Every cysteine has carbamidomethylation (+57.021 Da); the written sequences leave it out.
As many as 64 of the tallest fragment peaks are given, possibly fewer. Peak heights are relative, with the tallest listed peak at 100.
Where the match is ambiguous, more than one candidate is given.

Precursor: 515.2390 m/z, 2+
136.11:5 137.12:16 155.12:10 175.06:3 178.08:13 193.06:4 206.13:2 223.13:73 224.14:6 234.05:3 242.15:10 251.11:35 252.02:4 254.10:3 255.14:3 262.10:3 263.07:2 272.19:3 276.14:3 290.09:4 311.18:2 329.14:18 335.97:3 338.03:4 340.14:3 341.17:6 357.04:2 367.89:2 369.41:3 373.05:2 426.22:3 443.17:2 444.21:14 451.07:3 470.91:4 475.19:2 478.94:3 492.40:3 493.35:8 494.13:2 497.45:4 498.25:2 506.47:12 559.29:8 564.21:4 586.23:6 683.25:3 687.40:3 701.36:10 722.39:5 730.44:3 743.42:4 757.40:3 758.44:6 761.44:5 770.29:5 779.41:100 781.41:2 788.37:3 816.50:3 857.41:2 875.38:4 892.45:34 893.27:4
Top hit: HIGYDDSSK[+8.0142]
Estimated confidence: secure
Molecular formula: C37[13C]6H64N10[15N]2O17 | Monoisotopic mass: 1028.4654 Da | Matched intensity: 72% | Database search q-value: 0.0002 | Organism: Homo sapiens | Residues the ladder does not order: none
Labelled peaks: y7 = 779.41 | a2 = 223.13 | b2 = 251.11 | y8 = 892.45 | y3 = 329.14 | y1-H2O = 137.12 | y4 = 444.21 | precursor-H2O^2 = 506.47 | y2 = 242.15 | y1 = 155.12 | b6 = 701.36 | y5 = 559.29 | b5 = 586.23 | y6 = 722.39 | b7-H2O = 770.29 | Imm-Y = 136.11 | y8 M+1 = 893.27 | b3-H2O = 290.09 | b7 = 788.37 | b6-H2O = 683.25 | y4-H2O = 426.22 | y3-H2O = 311.18 | b8-H2O = 857.41

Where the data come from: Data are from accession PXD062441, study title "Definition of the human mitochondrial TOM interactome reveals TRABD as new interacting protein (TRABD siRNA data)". Organism(s): Homo sapiens. Protease: trypsin. Instrument: Orbitrap Ascend; fragmentation: HCD. Low-resolution MS/MS; allow 0.5 m/z on fragment masses.